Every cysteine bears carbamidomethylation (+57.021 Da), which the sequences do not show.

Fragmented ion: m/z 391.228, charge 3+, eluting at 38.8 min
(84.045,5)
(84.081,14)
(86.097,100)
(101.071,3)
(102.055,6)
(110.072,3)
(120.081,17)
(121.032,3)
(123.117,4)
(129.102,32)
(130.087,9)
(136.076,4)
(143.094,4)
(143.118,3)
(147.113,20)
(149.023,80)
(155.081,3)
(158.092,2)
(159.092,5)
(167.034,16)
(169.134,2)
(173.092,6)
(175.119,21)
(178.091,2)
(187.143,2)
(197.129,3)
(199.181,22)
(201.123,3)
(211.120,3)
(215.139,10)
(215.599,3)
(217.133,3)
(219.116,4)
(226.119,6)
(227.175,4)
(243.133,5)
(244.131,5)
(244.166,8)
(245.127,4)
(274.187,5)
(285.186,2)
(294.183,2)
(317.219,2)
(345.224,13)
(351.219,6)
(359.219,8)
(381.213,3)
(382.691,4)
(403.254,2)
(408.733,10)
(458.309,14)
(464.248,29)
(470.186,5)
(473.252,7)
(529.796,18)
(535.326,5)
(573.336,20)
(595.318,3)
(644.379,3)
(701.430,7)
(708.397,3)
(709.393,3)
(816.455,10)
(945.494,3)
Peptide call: ILEDKDLAVR, probability 99%
Theoretical neutral mass: 1170.6608 Da
Explained intensity: 53%
Cleavages seen: 9 of 9
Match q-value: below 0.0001
Organism: Ectocarpus siliculosus
Observed mass: 1170.662 Da
What each peak is: 84.045 -> Imm-E-H2O; 84.081 -> Imm-K-NH3; 86.097 -> Imm-L/I; 102.055 -> Imm-E; 158.092 -> y1-NH3; 175.119 -> y1; 199.181 -> a2; 215.139 -> LE-CO internal; 227.175 -> b2; 243.133 -> LE internal; 244.131 -> DK internal; 274.187 -> y2; 345.224 -> y3; 351.219 -> y6++; 408.733 -> y7++; 458.309 -> y4; 464.248 -> y8-H2O++; 473.252 -> y8++; 529.796 -> y9++; 573.336 -> y5; 701.430 -> y6; 816.455 -> y7; 945.494 -> y8

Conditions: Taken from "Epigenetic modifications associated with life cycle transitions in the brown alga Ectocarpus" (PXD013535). The sample was prepared from Ectocarpus siliculosus. Proteins were subjected to digestion with trypsin. Peptides were fragmented with HCD and the spectra were recorded on Q Exactive HF-X.